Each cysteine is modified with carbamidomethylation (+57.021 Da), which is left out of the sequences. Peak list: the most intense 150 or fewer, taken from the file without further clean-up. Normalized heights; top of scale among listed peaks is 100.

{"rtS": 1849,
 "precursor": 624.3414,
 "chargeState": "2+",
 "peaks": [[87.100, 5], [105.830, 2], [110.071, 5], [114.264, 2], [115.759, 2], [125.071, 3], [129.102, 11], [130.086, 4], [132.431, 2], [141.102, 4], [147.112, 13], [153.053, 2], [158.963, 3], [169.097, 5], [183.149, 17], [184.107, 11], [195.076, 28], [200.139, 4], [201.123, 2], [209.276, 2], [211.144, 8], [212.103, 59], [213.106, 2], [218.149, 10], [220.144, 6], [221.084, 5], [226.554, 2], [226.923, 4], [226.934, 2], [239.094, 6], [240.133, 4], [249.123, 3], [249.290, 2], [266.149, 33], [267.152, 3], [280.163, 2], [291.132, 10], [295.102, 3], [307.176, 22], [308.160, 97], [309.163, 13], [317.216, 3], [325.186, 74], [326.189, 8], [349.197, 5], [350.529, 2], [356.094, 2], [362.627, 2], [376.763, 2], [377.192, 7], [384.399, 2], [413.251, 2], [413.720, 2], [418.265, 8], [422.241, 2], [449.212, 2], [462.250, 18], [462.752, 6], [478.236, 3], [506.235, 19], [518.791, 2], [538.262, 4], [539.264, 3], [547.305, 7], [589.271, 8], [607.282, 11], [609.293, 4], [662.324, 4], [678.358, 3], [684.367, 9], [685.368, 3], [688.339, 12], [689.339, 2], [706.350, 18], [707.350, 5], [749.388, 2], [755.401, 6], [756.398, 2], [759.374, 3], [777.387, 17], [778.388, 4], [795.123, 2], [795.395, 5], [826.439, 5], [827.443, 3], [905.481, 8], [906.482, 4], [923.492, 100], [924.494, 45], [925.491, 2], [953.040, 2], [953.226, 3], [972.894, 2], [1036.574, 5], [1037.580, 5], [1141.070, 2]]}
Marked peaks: 147.112 = y1, 218.149 = y2, 317.216 = y3, 418.265 = y4, 547.305 = y5, 684.367 = y6, 755.401 = y7, 826.439 = y8, 413.720 = y8++, 923.492 = y9, 462.250 = y9++, 1036.574 = y10, 518.791 = y10++, 212.103 = b2, 325.186 = b3, 422.241 = b4, 129.102 = y1-H2O, 130.086 = y1-NH3, 200.139 = y2-H2O, 201.123 = y2-NH3, 905.481 = y9-H2O, 195.076 = b2-NH3, 307.176 = b3-H2O, 308.160 = b3-NH3, 184.107 = a2, 141.102 = internal PA-CO, 169.097 = internal PA, 183.149 = internal PL-CO, 211.144 = internal PL, 240.133 = internal PAA, 377.192 = internal PAAH, 506.235 = internal PAAHE, 607.282 = internal PAAHET, 110.071 = immonium H, 213.106 = b2 isotope, 309.163 = b3-NH3 isotope, 326.189 = b3 isotope, 462.752 = y9++ isotope, 685.368 = y6 isotope, 756.398 = y7 isotope, 827.443 = y8 isotope, 906.482 = y9-H2O isotope, 924.494 = y9 isotope, 925.491 = y9 2nd isotope, 1037.580 = y10 isotope
Possible peptides:
#1 NPLPAAHETVAK | firm
PTMs: none
Elemental formula: C55H90N16O17
Protein's organism: Rattus norvegicus
Observed mass: 1246.668 Da
Specificity: one end was not made by the enzyme

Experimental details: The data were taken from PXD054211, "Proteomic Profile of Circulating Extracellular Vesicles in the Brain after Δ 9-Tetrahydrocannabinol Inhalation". Species sampled: Rattus norvegicus. Sample details: strain: Wistar; material: cerebrospinal fluid extracellular vesicles; extract: size-exclusion EV isolation, RIPA lysis, tryptic digest. Cleaved with trypsin. Instrument: Q Exactive HF-X.